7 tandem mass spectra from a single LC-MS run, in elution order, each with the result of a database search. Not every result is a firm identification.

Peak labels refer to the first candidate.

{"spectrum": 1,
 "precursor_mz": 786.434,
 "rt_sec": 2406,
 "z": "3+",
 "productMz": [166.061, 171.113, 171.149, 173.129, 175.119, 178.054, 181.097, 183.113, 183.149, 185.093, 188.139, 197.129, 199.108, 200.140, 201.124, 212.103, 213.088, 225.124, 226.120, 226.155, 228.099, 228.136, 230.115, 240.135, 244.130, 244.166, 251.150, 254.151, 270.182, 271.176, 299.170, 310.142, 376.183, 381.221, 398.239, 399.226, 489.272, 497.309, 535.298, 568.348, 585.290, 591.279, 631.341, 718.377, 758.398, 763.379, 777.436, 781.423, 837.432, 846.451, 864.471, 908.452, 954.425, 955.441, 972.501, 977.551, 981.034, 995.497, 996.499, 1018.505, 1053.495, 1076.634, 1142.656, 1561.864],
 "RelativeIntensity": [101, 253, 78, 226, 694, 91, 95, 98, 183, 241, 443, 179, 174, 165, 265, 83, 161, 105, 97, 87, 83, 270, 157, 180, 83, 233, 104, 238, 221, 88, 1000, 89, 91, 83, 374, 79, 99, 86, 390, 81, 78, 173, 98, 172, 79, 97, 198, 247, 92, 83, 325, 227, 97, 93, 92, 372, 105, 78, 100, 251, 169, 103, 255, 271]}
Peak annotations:
- 299.170: b2
- 535.298: y5
- 398.239: b3
- 977.551: y10
- 864.471: y9
- 1561.864: y16
- 171.113: b1
- 781.423: y16^2
- 270.182: int VVA
- 777.436: y8
- 1076.634: y11
- 489.272: y10^2
- 837.432: y17-NH3^2
- 271.176: a2
- 497.309: b4
- 381.221: y3
- 846.451: y9-H2O
- 568.348: b5
- 399.226: int VAVE
- 585.290: int PTESAV
Call: [+57.0215]-LQVVAVEPTESAVLSGGKPGPHK [0.85]
Mods: carbamidomethylation on the N-terminus | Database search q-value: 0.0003

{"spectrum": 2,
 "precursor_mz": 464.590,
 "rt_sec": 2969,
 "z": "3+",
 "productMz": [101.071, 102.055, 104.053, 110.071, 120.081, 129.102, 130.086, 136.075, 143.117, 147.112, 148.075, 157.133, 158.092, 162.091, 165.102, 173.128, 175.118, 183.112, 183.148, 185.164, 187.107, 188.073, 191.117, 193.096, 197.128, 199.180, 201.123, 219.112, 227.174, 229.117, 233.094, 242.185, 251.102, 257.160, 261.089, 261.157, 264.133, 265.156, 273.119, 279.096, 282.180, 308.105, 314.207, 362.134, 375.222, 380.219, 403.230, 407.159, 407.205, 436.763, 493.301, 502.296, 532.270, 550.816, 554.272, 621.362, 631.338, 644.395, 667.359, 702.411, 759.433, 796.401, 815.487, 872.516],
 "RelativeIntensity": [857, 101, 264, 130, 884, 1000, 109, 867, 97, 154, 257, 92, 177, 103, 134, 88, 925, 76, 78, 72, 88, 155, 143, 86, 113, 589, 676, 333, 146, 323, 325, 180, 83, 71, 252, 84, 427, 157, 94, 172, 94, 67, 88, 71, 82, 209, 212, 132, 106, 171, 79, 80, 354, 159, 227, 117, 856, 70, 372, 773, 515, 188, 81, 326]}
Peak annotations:
- 175.118: y1
- 136.075: imm. Y
- 101.071: a1
- 631.338: y5
- 759.433: y6
- 264.133: a2
- 532.270: y4
- 872.516: y7
- 403.230: y3
- 380.219: y6^2
- 158.092: y1-NH3
- 436.763: y7^2
- 550.816: y9^2
- 407.159: b3
- 102.055: imm. E
- 273.119: y2-NH3
- 493.301: y8^2
Call: [+57.0215]-AYDILKVELDR [0.70]

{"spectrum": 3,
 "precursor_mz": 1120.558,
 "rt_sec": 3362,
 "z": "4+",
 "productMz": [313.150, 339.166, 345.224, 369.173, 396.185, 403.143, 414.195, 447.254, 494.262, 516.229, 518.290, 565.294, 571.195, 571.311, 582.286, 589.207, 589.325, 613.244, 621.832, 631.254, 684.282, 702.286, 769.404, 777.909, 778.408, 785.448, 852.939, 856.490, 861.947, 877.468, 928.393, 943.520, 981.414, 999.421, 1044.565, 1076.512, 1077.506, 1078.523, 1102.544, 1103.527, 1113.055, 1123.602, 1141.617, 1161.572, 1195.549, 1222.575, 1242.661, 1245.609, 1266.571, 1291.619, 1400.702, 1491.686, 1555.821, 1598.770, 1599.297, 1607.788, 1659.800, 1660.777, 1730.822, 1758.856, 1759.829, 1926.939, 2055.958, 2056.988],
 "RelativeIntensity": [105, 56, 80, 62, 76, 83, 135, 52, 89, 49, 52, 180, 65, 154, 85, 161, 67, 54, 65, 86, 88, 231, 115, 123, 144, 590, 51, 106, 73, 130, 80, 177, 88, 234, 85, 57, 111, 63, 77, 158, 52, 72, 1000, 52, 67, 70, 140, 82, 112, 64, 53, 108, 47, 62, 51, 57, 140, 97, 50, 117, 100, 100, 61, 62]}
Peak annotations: none
Call: unidentified

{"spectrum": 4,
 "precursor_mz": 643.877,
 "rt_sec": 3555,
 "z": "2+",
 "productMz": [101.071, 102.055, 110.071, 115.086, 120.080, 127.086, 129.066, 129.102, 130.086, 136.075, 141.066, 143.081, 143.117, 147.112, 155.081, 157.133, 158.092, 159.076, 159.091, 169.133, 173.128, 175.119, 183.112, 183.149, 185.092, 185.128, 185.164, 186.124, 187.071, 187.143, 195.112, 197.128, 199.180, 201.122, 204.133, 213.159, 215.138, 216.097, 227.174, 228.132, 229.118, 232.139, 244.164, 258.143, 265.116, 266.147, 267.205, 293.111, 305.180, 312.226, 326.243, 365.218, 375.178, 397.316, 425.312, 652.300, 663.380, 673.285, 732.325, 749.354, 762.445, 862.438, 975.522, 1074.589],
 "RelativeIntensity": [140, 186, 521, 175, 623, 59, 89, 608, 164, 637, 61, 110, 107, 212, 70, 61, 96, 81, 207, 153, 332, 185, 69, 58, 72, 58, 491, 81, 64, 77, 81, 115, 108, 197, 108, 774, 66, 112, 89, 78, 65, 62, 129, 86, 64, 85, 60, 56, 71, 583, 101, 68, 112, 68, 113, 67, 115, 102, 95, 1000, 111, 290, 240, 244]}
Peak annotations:
- 749.354: y6
- 213.159: b2
- 120.080: imm. F
- 312.226: b3
- 185.164: a2
- 862.438: y7
- 1074.589: y9
- 975.522: y8
- 175.119: y1
- 425.312: b4
- 375.178: y6^2
- 199.180: int II-CO
- 326.243: int VII
- 158.092: y1-NH3
- 732.325: y6-NH3
- 227.174: int II
- 185.092: int PS
- 397.316: a4
- 652.300: y5
Call: IVVIIPSFGE[+57.0215]R [0.70]

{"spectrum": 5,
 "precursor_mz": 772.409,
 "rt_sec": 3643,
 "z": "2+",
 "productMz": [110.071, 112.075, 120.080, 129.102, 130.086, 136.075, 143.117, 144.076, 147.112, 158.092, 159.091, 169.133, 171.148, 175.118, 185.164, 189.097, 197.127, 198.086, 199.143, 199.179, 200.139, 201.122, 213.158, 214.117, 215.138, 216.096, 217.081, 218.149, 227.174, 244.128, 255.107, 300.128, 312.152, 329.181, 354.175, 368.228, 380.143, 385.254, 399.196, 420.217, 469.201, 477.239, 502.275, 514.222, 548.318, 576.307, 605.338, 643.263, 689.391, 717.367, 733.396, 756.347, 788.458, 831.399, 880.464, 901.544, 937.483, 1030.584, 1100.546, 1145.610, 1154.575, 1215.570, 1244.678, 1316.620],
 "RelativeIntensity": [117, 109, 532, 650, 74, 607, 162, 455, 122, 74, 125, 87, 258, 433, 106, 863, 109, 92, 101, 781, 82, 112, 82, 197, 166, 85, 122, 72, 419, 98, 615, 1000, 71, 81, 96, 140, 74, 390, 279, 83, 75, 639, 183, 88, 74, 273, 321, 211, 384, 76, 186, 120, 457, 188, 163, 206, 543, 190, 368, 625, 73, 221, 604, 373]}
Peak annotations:
- 199.179: a2
- 136.075: imm. Y
- 937.483: y8
- 120.080: imm. F
- 175.118: y1
- 227.174: b2
- 385.254: y3
- 1316.620: y11
- 1100.546: y9
- 605.338: y5
- 1215.570: y10
- 733.396: y6
- 880.464: y7
- 368.228: y3-NH3
- 380.143: int TDY
- 158.092: y1-NH3
- 548.318: y4
Call: LLTDYGFQGYPLR with an M+1 precursor [0.90]
Mods: none | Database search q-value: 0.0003

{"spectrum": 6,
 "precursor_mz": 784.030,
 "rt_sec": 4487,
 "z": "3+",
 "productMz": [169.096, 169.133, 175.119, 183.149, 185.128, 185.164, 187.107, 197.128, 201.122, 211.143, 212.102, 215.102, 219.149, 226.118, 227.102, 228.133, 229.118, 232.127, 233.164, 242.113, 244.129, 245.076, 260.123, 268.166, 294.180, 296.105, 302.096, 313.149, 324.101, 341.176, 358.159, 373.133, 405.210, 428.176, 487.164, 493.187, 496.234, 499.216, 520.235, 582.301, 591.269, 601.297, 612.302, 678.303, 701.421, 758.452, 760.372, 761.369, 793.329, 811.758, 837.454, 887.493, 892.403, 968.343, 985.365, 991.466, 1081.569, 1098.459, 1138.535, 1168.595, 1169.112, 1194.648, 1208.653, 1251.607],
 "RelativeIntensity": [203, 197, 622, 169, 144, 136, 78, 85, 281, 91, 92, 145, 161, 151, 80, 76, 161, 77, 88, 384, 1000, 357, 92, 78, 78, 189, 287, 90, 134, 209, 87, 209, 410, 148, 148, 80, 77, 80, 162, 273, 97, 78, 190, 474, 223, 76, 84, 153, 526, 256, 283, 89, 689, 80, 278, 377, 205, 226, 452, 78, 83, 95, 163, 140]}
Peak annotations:
- 892.403: y8
- 175.119: y1
- 793.329: y7
- 678.303: y6
- 1138.535: y10
- 405.210: y3
- 991.466: y9
- 985.365: b8
- 1098.459: b9
- 612.302: int PNTDAI
- 296.105: a2
- 520.235: y4
- 428.176: int PNTD
- 487.164: b3
- 1251.607: y11
- 324.101: b2
- 591.269: y5
- 313.149: int PNT
- 499.216: int PNTDA
- 968.343: b8-NH3
- 496.234: y9^2
Call: C[+57.0215]YYPNTDAIIFVVDSADTER with an M+1 precursor [0.99]
Mods: carbamidomethylation on C1 | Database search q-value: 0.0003

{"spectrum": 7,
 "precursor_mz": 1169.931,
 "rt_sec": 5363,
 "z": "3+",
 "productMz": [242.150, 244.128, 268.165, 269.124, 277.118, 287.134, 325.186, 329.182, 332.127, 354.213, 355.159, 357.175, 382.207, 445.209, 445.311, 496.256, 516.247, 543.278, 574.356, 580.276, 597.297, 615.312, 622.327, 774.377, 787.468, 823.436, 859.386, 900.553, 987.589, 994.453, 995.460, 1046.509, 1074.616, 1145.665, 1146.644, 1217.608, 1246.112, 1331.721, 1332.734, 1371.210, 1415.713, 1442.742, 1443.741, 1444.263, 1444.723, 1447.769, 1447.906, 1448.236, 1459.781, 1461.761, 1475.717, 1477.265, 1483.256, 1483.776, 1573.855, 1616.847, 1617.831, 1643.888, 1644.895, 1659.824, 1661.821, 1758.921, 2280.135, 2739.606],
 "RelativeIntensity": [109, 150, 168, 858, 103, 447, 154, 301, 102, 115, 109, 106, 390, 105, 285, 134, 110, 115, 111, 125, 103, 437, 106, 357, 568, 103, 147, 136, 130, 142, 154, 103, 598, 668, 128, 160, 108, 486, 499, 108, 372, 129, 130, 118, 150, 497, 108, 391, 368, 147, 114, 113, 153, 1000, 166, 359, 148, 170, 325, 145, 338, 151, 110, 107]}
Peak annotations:
- 269.124: b3-H2O
- 1145.665: y12
- 1074.616: y11
- 787.468: y8
- 1332.734: y13 isotope
- 1331.721: y13
- 287.134: b3
- 615.312: b6
- 382.207: b4-H2O
- 1459.781: y14
- 1661.821: y31^2
- 1644.895: y16 isotope
- 329.182: int TIN
- 445.311: y4
- 1643.888: y16
- 1758.921: y17
- 900.553: y9
- 496.256: b5-H2O
- 987.589: y10
- 1443.741: y14-NH3 isotope
- 1442.742: y14-NH3
- 574.356: y5
- 516.247: int PSM[+15.9949]LA
- 242.150: int LQ
- 445.209: int PSM[+15.9949]L
- 597.297: b6-H2O
- 332.127: int PSM[+15.9949]
Call: [+57.0215]-GATINTPSM[+15.9949]LAVEDYIDALQWASSIGGVEGLKK [0.35]

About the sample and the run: Origin (species): Phaeodactylum tricornutum. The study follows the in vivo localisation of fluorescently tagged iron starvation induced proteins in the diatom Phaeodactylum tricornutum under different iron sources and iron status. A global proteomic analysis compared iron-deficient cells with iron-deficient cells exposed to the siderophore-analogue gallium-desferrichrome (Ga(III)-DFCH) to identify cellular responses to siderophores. Cells grown in Mf medium, then 3 days iron-deficient ± 1 µM Ga(III)-DFCH; sonication with digitonin, acetone precipitation, trypsin digestion, ZipTip desalting; nanoLC C18 50 cm, 2 h gradient, Q Exactive Plus, HCD Top20 DDA. Sample conditions: material: cells. Proteolytic enzyme: trypsin. The spectra were recorded on Q Exactive Plus.